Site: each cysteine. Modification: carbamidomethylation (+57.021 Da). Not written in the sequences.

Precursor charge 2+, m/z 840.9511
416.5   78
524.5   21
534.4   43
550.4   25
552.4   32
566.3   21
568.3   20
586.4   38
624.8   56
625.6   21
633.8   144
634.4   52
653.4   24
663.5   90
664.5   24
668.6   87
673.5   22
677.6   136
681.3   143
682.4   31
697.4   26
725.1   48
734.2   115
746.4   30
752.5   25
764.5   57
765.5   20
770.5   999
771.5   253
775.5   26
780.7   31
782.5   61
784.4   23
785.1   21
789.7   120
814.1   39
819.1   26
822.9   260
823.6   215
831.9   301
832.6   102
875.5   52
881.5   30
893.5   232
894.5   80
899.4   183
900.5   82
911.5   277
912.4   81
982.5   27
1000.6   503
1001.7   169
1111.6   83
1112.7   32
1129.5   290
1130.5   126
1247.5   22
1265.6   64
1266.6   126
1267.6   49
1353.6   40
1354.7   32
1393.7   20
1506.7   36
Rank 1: LTLSHETEPSGIGALR, 0.99
Matched intensity: 80%
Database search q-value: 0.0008
Observed mass: 1679.888 Da
Stretches of unproven order: G11-I12, G13-A14
Interpreted peaks: {"b5-H2O": 534.4, "b5": 552.4, "y6-H2O": 568.3, "y6": 586.4, "y12 2+ or b12 2+": 633.8, "a6": 653.4, "b6-H2O": 663.5, "b6-H2O isotope": 664.5, "y13-H2O 2+": 668.6, "y7": 673.5, "y13 2+": 677.6, "b6": 681.3, "b6 isotope": 682.4, "y14 2+": 734.2, "y8-H2O": 752.5, "b7-H2O": 764.5, "b7-H2O isotope": 765.5, "y8": 770.5, "y8 isotope": 771.5, "b7": 782.5, "y15 2+": 784.4, "precursor-H2O 2+": 831.9, "y9-H2O": 881.5, "b8-H2O": 893.5, "b8-H2O isotope": 894.5, "y9": 899.4, "y9 isotope": 900.5, "b8": 911.5, "b8 isotope": 912.4, "y10-H2O": 982.5, "y10": 1000.6, "y10 isotope": 1001.7, "y11-H2O": 1111.6, "y11": 1129.5, "y11 isotope": 1130.5, "b12-H2O": 1247.5, "b12": 1265.6, "y12": 1266.6, "y12 isotope": 1267.6, "y13": 1353.6, "y13 isotope": 1354.7, "b14": 1393.7, "b15": 1506.7}

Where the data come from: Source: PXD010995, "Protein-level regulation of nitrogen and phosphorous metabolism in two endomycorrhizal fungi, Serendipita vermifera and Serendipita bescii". The sample is from Serendipita vermifera MAFF 305830. The sample: method: 2D LC-MS/MS, LTQ Orbitrap. Proteins were proteolysed with trypsin. Fragments were measured at unit resolution, so match them within 0.5 m/z.